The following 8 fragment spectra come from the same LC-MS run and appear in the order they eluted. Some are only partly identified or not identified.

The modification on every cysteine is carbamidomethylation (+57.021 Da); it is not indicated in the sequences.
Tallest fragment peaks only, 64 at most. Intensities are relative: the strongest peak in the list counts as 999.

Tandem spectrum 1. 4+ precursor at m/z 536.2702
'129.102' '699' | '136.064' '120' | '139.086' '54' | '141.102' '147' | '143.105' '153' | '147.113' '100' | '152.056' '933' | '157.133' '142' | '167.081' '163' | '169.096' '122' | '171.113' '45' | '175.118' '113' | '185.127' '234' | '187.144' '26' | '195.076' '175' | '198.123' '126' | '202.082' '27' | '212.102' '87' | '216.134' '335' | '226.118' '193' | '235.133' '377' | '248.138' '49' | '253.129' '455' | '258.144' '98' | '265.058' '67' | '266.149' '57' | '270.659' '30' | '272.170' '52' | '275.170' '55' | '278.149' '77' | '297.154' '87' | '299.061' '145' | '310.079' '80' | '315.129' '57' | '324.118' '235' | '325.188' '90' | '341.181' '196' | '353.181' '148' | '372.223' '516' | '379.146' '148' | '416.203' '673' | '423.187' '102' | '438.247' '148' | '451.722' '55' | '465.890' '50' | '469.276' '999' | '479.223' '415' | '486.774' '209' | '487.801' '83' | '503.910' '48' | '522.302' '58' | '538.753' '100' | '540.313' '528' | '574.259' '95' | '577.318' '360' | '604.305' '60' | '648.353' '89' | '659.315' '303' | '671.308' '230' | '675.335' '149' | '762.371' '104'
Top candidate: SKPS[Phospho]PQKDQALGDGIAPPQK
Confidence: 80%
Could also be: S[Phospho]KPSPQKDQALGDGIAPPQK, probability 10%
Localization is not certain.
From protein: Ubiquitin carboxyl-terminal hydrolase 42 (USP42, Q9H9J4)
Assigned peaks under the best match:
147.113: y1
275.170: y2
372.223: y3
469.276: y4
540.313: y5
270.659: y5^2+
216.134: b2
574.259: b10^2+
659.315: b12^2+
129.102: y1-H2O
258.144: y2-NH3
198.123: b2-H2O
266.149: int. APP
315.129: int. DQA

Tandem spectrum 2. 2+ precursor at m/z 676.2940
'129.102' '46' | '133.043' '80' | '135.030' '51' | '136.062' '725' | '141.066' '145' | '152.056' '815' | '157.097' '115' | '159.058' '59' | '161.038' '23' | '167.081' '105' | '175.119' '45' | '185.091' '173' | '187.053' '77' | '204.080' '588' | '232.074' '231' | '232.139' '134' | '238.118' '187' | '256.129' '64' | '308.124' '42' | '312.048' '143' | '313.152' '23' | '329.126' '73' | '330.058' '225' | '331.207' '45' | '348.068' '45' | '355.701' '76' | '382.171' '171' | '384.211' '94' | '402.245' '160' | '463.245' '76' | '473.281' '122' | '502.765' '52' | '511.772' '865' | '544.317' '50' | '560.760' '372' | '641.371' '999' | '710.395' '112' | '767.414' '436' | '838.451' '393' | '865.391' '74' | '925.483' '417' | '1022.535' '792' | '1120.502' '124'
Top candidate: CAPSAGS[Phospho]PAAAVGR
Confidence: 99%
PTMs: phosphorylation on S7 | Chemical formula: C51H87N18O21PS | Calculated monoisotopic mass: 1350.5752 Da | Explained intensity: 73% | From protein: 7SK snRNA methylphosphate capping enzyme (MEPCE, Q7L2J0)
Assigned peaks:
175.119: y1
232.139: y2
331.207: y3
402.245: y4
473.281: y5
544.317: y6
641.371: y7
865.391: y9
1120.502: y12
560.760: y12^2+
232.074: b2
329.126: b3
710.395: y8-H3PO4
355.701: y8-H3PO4^2+
767.414: y9-H3PO4
384.211: y9-H3PO4^2+
838.451: y10-H3PO4
925.483: y11-H3PO4
463.245: y11-H3PO4^2+
1022.535: y12-H3PO4
511.772: y12-H3PO4^2+
133.043: a1
204.080: a2
129.102: int. VG-CO
157.097: int. VG
167.081: int. PS-H2O
185.091: int. PS
238.118: int. APS-H2O
256.129: int. APS
313.152: int. PSAG

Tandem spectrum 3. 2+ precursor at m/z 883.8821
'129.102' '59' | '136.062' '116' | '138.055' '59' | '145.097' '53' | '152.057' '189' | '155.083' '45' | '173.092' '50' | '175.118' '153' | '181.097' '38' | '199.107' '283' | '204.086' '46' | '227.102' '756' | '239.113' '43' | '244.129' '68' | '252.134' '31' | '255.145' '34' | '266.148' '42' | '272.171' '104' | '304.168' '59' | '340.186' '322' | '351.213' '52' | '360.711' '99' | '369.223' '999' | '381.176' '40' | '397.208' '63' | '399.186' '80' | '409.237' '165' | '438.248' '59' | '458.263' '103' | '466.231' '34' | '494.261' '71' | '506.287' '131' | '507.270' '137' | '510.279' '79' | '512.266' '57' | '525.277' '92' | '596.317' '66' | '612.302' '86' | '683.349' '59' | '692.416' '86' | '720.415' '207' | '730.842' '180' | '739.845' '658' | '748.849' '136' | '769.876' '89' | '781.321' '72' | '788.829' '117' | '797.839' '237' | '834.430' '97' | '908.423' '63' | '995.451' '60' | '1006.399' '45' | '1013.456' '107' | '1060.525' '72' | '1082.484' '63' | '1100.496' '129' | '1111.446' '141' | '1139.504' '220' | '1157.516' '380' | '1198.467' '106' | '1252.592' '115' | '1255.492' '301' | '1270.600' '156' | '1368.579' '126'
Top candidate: ATPELGSSENSASS[Phospho]PPR
Confidence: 95%
PTMs: phosphorylation on S14 | Chemical formula: C68H112N21O32P | Calculated monoisotopic mass: 1765.7520 Da | Explained intensity: 62% | From protein: Fanconi anemia group J protein (BRIP1, Q9BX63)
Assigned peaks:
175.118: y1
272.171: y2
369.223: y3
781.321: y7
1111.446: y10
1198.467: y11
1255.492: y12
1368.579: y13
797.839: y15^2+
173.092: b2
399.186: b4
512.266: b5
255.145: y2-NH3
351.213: y3-H2O
438.248: y4-H3PO4
525.277: y5-H3PO4
596.317: y6-H3PO4
683.349: y7-H3PO4
1006.399: y9-H2O
1013.456: y10-H3PO4
1100.496: y11-H3PO4
1157.516: y12-H3PO4
1270.600: y13-H3PO4
748.849: y15-H3PO4^2+
788.829: y15-H2O^2+
155.083: b2-H2O
252.134: b3-H2O
381.176: b4-H2O
494.261: b5-H2O
145.097: a2
181.097: int. TP-H2O
199.107: int. TP
227.102: int. PE
340.186: int. PEL
397.208: int. PELG

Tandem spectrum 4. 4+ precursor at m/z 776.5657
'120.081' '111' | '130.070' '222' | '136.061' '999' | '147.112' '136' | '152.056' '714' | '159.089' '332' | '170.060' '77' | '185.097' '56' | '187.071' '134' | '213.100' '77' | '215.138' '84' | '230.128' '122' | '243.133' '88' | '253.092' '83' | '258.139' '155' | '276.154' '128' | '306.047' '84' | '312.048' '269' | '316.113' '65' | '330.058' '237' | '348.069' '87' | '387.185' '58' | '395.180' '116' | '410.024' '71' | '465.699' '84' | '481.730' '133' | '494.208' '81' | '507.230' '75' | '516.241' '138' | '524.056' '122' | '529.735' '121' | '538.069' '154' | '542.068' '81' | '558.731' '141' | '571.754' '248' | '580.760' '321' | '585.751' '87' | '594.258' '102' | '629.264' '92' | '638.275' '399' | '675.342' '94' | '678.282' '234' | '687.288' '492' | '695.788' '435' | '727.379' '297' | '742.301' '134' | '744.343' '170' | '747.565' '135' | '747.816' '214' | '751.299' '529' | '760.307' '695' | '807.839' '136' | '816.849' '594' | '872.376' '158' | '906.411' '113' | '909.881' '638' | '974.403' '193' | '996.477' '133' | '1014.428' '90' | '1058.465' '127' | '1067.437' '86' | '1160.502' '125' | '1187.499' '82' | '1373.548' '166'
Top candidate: WAHDKFSGEEGEIEDDES[Phospho]GTENREEK
Confidence: 90%
Could also be: WAHDKFSGEEGEIEDDESGT[Phospho]ENREEK, probability 10%
Localization is not certain.
PTMs: phosphorylation on S18 | Chemical formula: C125H184N35O56P | Calculated monoisotopic mass: 3102.2364 Da | Explained intensity: 52% | From protein: Thyroid hormone receptor-associated protein 3 (THRAP3, Q9Y2W1)
Assigned peaks under the best match:
147.112: y1
276.154: y2
675.342: y5
481.730: y8^2+
395.180: b3
1058.465: b9
529.735: b9^2+
1187.499: b10
594.258: b10^2+
687.288: b12^2+
130.070: y2-NH3^2+
387.185: y3-H2O
516.241: y9-H3PO4^2+
1160.502: y10-H3PO4
580.760: y10-H3PO4^2+
638.275: y11-H3PO4^2+
695.788: y12-H3PO4^2+
760.307: y13-H3PO4^2+
816.849: y14-H3PO4^2+
909.881: y16-H3PO4^2+
974.403: y17-H3PO4^2+
1067.437: y19-H3PO4^2+
585.751: b10-NH3^2+
678.282: b12-H2O^2+
230.128: a2
187.071: int. GE
215.138: int. EI-CO
243.133: int. EI
253.092: int. HD
316.113: int. GEE
120.081: imm(F)
159.089: imm(W)

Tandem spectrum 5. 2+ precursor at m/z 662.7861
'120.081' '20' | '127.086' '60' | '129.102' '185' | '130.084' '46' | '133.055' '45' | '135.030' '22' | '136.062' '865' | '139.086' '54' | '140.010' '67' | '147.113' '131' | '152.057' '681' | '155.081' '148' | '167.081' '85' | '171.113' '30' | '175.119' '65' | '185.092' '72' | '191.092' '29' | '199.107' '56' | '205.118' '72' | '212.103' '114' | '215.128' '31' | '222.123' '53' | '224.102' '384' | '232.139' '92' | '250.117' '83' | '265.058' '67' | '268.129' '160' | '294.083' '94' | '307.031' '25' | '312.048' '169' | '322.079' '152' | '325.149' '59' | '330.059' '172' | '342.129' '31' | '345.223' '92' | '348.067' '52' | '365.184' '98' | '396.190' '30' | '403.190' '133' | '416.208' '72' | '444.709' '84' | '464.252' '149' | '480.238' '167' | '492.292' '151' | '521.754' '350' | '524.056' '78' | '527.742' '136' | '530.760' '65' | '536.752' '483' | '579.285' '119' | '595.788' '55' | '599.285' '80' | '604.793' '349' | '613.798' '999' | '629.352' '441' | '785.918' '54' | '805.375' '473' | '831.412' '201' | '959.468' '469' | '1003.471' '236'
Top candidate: S[Phospho]PTGASDHFLGR
Confidence: 98%
PTMs: phosphorylation on S1 | Chemical formula: C53H82N17O21P | Calculated monoisotopic mass: 1323.5609 Da | Explained intensity: 38% | From protein: BAH and coiled-coil domain-containing protein 1 (BAHCC1, Q9P281)
Assigned peaks:
175.119: y1
232.139: y2
345.223: y3
492.292: y4
629.352: y5
831.412: y7
416.208: y7^2+
959.468: y9
480.238: y9^2+
530.760: y10^2+
579.285: y11^2+
265.058: b2
521.754: y10-H2O^2+
167.081: b2-H3PO4
268.129: b3-H3PO4
325.149: b4-H3PO4
396.190: b5-H3PO4
140.010: a1
613.798: p-H3PO4^2+
120.081: imm(F)

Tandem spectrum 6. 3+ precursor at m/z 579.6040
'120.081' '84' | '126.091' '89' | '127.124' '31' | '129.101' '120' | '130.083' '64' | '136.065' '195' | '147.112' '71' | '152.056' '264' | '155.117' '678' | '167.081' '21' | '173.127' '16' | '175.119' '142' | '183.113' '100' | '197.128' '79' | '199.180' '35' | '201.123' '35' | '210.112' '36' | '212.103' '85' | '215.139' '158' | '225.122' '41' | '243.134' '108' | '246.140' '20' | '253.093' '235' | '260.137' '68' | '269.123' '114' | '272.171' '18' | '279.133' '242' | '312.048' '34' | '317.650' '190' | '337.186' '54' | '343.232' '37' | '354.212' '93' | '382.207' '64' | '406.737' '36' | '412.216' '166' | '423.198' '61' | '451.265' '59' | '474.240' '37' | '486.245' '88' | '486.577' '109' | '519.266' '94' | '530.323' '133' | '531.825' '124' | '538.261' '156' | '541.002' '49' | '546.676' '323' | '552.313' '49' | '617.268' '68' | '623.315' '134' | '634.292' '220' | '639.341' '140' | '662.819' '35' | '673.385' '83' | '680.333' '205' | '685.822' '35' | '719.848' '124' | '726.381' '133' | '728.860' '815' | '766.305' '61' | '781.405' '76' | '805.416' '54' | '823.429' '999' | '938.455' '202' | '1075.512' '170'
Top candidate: S[Phospho]IPNGLHDPSSTYIR
Confidence: 99%
PTMs: phosphorylation on S1 | Chemical formula: C72H114N21O27P | Calculated monoisotopic mass: 1735.7931 Da | Explained intensity: 53% | From protein: Coiled-coil domain-containing protein 85C (CCDC85C, A6NKD9)
Assigned peaks:
175.119: y1
451.265: y3
552.313: y4
639.341: y5
726.381: y6
823.429: y7
412.216: y7^2+
938.455: y8
1075.512: y9
538.261: y9^2+
623.315: y11^2+
680.333: y12^2+
728.860: y13^2+
486.245: y13^3+
805.416: y7-H2O
183.113: b2-H3PO4
253.093: a2
212.103: int. PN
269.123: int. PNG
382.207: int. IPNG
423.198: int. GLHD
519.266: int. PNGLH
634.292: int. PNGLHD
486.577: y13^3+ isotope

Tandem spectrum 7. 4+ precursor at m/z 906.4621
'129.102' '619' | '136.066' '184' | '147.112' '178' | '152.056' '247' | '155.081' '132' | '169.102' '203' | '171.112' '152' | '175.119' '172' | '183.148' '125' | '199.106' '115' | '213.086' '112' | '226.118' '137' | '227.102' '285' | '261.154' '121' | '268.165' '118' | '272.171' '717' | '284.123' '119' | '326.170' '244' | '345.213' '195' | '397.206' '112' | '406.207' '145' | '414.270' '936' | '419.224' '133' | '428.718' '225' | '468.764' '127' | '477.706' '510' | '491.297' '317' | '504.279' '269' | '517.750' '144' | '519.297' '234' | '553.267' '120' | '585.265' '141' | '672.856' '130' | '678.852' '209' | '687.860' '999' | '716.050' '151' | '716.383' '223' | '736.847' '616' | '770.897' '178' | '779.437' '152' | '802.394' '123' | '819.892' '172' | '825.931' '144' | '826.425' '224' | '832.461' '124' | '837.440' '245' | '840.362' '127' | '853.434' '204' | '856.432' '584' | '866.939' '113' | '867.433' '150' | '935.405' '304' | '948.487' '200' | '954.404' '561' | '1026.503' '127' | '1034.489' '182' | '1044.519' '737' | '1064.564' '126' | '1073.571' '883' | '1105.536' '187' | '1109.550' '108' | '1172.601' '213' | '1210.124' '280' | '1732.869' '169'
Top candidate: S[Phospho]PSSKPSLAVAVDSAPEVAVKEDLETGVHLDPAVK
Confidence: 55%
Could also be: SPSSKPS[Phospho]LAVAVDSAPEVAVKEDLETGVHLDPAVK, probability 15%; SPSS[Phospho]KPSLAVAVDSAPEVAVKEDLETGVHLDPAVK, probability 10%; SPS[Phospho]SKPSLAVAVDSAPEVAVKEDLETGVHLDPAVK, probability 10%
Localization is not certain.
From protein: Pre-mRNA-processing factor 17 (CDC40, O60508)
Assigned peaks under the best match:
147.112: y1
414.270: y4
779.437: y7
825.931: y15^2+
1073.571: y20^2+
716.050: y20^3+
1210.124: y23^2+
1034.489: b10
517.750: b10^2+
1105.536: b11
553.267: b11^2+
129.102: y1-H2O
1064.564: y20-H2O^2+
837.440: b9-H3PO4
419.224: b9-H3PO4^2+
468.764: b10-H3PO4^2+
504.279: b11-H3PO4^2+
268.165: int. PAV
284.123: int. DPA
326.170: int. PEV
397.206: int. APEV
716.383: y20^3+ isotope
826.425: y15^2+ isotope

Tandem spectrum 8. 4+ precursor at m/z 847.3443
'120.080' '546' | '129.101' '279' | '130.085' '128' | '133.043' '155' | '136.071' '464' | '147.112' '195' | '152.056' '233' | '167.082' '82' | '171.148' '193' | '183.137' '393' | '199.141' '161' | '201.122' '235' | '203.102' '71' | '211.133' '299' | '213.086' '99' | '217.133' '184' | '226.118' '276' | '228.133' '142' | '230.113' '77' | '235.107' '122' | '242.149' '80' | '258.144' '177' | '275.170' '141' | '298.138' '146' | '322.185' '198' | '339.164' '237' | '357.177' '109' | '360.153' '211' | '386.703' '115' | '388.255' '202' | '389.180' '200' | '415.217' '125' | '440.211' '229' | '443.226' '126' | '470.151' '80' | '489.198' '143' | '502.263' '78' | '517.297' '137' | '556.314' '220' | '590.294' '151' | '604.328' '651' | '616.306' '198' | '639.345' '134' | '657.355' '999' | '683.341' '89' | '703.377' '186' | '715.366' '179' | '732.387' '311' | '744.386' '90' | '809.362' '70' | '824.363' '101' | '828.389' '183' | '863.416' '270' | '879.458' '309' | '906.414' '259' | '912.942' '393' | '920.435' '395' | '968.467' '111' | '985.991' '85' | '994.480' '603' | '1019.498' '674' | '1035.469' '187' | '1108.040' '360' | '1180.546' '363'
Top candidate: LPPTFFCGVCS[Phospho]DTDEDNGNGEDFQSELQK
Confidence: 55%
Could also be: LPPTFFCGVCSDT[Phospho]DEDNGNGEDFQSELQK, probability 45%
Localization is not certain.
From protein: E3 SUMO-protein ligase RanBP2 (RANBP2, P49792)
Assigned peaks under the best match:
147.112: y1
275.170: y2
388.255: y3
517.297: y4
604.328: y5
732.387: y6
879.458: y7
994.480: y8
1180.546: y10
556.314: b5
703.377: b6
863.416: b7
920.435: b8
1019.498: b9
129.101: y1-H2O
130.085: y1-NH3
258.144: y2-NH3
715.366: y6-NH3
443.226: int. PPTF
590.294: int. PPTFF
120.080: imm(F)
133.043: imm(C(cam))

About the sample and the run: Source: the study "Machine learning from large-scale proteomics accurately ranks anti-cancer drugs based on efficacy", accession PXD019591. Biological source: Homo sapiens. The sample: material: cancer cell line. Peptides were produced with trypsin as the protease. For these measurements the instrument was Q Exactive Plus.